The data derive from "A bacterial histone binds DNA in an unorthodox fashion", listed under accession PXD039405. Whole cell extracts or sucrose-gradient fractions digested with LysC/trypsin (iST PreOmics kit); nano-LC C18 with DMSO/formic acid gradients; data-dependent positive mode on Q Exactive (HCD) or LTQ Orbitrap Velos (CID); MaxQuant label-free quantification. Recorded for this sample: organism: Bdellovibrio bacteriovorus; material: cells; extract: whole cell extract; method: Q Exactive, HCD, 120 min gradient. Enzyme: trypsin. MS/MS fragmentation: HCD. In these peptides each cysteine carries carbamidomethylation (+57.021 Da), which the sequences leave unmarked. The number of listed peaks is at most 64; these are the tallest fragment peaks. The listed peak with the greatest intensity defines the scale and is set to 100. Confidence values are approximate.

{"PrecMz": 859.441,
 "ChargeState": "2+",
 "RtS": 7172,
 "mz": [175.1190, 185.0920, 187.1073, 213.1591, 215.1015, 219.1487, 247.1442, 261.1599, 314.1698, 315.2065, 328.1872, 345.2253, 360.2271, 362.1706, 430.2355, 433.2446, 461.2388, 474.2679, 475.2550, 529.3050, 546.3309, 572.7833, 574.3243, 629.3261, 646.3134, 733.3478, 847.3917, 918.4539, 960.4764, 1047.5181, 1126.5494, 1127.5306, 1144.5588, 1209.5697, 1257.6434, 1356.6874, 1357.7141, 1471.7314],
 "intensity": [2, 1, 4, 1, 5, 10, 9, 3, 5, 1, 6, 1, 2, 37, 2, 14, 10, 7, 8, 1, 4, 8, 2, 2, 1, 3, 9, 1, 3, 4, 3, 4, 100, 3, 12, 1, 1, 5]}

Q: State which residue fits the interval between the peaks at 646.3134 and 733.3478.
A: The residue mass of serine (S) is 87.0320, which matches the gap of 87.0344.

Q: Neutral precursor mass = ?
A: It comes to 1716.867 Da, via (m/z − 1.00728) × 2.

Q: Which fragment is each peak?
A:
175.1190: y1+
185.0920: PS internal
187.1073: VD-CO internal
213.1591: VL internal
215.1015: VD internal
219.1487: a2+
247.1442: b2+
314.1698: VDV internal
328.1872: DVL internal
345.2253: y3+
362.1706: b3+
433.2446: a4+
461.2388: b4+
474.2679: y4+
546.3309: a5+
572.7833: y11++
574.3243: b5+
629.3261: y12++
646.3134: y6+
733.3478: y7+
847.3917: y8+
960.4764: y9+
1126.5494: y11-H2O+
1127.5306: y11-NH3+
1144.5588: y11+
1257.6434: y12+
1471.7314: y14+

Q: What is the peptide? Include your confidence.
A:
1) FVDVLPSINSGDEVAR	0.99